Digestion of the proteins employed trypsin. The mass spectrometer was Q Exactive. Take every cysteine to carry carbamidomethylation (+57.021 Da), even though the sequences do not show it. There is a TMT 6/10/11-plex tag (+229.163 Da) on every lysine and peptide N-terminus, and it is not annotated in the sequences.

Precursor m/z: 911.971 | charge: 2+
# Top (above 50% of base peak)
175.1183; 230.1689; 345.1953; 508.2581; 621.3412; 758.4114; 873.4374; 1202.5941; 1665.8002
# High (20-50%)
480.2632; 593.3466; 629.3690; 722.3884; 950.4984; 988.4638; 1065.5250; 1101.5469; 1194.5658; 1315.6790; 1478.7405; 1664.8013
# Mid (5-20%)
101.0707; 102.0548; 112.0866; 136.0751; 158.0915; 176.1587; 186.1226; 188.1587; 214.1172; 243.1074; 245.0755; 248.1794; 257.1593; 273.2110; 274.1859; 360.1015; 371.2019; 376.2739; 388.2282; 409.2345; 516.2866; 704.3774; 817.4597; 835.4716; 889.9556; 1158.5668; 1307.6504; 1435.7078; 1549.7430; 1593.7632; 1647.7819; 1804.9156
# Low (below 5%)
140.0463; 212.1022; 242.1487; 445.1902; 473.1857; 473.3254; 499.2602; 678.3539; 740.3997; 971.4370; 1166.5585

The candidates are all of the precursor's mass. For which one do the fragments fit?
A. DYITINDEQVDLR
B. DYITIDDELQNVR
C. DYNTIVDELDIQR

The peptide is DYITIDDELQNVR (B).

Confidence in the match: 99%
Explained peaks: imm. Q = 101.0707, imm. E = 102.0548, imm. R-NH3 = 112.0866, imm. Y = 136.0751, y1-NH3 = 158.0915, y1 = 175.1183, int NV-CO = 186.1226, int NV = 214.1172, intact tag = 230.1689, int LQ = 242.1487, int QN = 243.1074, int DE = 245.0755, y2-NH3 = 257.1593, y2 = 274.1859, b1 = 345.1953, int DDE = 360.1015, y3-NH3 = 371.2019, y3 = 388.2282, int TIDD = 445.1902, int IDDE = 473.1857, a2 = 480.2632, y4-NH3 = 499.2602, b2 = 508.2581, y4 = 516.2866, a3 = 593.3466, b3 = 621.3412, y5 = 629.3690, b4-H2O = 704.3774, b4 = 722.3884, y6-H2O = 740.3997, y6 = 758.4114, b5-H2O = 817.4597, b5 = 835.4716, y7 = 873.4374, b6 = 950.4984, y8-NH3 = 971.4370, y8 = 988.4638, b7 = 1065.5250, y9 = 1101.5469, b8 = 1194.5658, y10 = 1202.5941, b9 = 1307.6504, y11 = 1315.6790, b10 = 1435.7078, y12 = 1478.7405, b11 = 1549.7430